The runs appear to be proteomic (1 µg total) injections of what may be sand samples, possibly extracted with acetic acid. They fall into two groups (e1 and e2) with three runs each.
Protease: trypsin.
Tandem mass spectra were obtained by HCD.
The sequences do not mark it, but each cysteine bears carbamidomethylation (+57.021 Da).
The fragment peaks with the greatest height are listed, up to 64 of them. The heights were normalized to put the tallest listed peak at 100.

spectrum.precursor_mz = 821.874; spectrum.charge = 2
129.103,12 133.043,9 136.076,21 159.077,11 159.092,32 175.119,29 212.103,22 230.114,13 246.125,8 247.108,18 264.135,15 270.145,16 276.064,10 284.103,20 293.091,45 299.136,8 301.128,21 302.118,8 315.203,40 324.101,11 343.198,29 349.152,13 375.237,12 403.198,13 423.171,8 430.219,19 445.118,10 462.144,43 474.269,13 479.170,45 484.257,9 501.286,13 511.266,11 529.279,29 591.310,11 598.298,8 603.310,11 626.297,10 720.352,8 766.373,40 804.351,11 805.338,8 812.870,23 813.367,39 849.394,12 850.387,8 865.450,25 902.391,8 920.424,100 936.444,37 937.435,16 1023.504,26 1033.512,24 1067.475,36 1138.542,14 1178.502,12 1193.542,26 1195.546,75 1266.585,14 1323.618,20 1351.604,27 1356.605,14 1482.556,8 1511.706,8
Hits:
1) MSTGAGDSAVYEAVER [99%]
Modified residues: none
Share of listed intensity explained: 31%
Cleavages seen: 11 of 15
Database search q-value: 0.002
What each peak is:
175.119 → y1 +R
474.269 → y4 +AVE
603.310 → y5 +E
766.373 → y6 +Y
865.450 → y7 +V
1023.504 → y9 +SA
1138.542 → y10 +D
1195.546 → y11 +G
1266.585 → y12 +A
1323.618 → y13 +G
1511.706 → y15 +ST
302.118 → b3-H2O
812.870 → prec-H2O++
813.367 → prec-NH3++
212.103 → int. TGA-H2O
230.114 → int. TGA
136.076 → Y immonium